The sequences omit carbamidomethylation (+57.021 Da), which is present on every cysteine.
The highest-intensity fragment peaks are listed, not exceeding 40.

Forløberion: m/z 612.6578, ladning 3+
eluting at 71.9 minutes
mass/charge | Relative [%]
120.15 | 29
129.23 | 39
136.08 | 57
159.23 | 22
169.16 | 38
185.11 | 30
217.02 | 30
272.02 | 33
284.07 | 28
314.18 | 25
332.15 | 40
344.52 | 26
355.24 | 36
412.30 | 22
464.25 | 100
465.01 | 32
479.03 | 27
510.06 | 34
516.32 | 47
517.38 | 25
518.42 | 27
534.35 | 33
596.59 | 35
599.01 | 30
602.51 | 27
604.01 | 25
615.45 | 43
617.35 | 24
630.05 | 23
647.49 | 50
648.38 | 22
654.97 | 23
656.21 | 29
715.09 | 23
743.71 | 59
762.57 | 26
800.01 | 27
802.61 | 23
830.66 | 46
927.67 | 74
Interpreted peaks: 129.23 -> y1-18 | 136.08 -> imm. Y | 217.02 -> a2 | 314.18 -> b3-18 or y3-18 | 332.15 -> y3 or b3 | 464.25 -> y10^2+ | 516.32 -> y5 | 518.42 -> a5 | 602.51 -> b12-18^2+ | 615.45 -> y6 | 617.35 -> b6 | 743.71 -> y8 | 762.57 -> b7-18 | 830.66 -> y9 | 927.67 -> y10
Possible peptides:
1. LMSLTAYEPSGAVALNAK	90%
Monoisotopic mass: 1834.9499 Da; Precursor error: +0.9 ppm; Intensity explained: 48%; Bond coverage: 6 of 17; Order not shown by the fragments: L1-A6, Y7-E8, G11-A12, A14-K18

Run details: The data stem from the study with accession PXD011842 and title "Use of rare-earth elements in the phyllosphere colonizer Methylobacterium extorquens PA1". The sample is from Methylorubrum extorquens PA1. The sample: strain: PA1; material: bacterial cells. Protease used: trypsin. Fragment spectra were generated by HCD and measured on Orbitrap Fusion. Low-resolution MS/MS; allow 0.5 m/z on fragment masses.